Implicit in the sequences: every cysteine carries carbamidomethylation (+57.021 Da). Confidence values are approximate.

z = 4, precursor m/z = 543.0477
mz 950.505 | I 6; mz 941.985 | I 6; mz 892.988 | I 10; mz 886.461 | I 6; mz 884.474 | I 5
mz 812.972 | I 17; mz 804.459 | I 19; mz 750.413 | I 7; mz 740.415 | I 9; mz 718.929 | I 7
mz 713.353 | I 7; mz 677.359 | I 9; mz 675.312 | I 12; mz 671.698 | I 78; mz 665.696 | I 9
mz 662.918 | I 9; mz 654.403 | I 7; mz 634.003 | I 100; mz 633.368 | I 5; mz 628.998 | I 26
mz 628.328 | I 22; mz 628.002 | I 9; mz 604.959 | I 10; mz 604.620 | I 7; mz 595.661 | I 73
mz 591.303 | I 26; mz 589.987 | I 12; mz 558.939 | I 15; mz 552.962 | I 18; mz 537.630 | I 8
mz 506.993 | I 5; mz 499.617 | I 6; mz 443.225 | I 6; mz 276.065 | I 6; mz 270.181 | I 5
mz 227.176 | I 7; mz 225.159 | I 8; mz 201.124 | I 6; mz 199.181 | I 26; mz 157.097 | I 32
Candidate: [Carbamyl]-LLDCGNELLQQRNIRRK
P(correct): 90%
Could also be: -
PTMs: carbamylation on the N-terminus | Theoretical neutral mass: 2168.1597 Da | Precursor error: +0.9 ppm | Protein: RecQ-like DNA helicase BLM (BLM, P54132) | Location: 393-409 | Neutral mass: 2168.162 Da | Order not fixed by the main ion series: G5-E7, L8-K17
Peak annotations: 157.097 -> b1, 199.181 -> internal-LL-CO, 227.176 -> internal-LL, 270.181 -> b2, 276.065 -> internal-DC, 595.661 -> y14+++, 634.003 -> y15+++, 654.403 -> y10-NH3++, 662.918 -> y10++, 671.698 -> y16+++, 718.929 -> y11-NH3++, 804.459 -> y13-NH3++, 812.972 -> y13++, 884.474 -> y14-NH3++, 892.988 -> y14++, 941.985 -> y15-NH3++, 950.505 -> y15++

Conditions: Species sampled: Homo sapiens. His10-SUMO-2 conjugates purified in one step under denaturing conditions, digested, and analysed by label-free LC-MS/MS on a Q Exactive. Sample conditions: strain: U2OS; treatment: hydroxyurea; time: 24 h; extract: His10-SUMO-2 conjugate purification (denaturing). Peptides were generated by digestion with trypsin. Precursors were fragmented using HCD.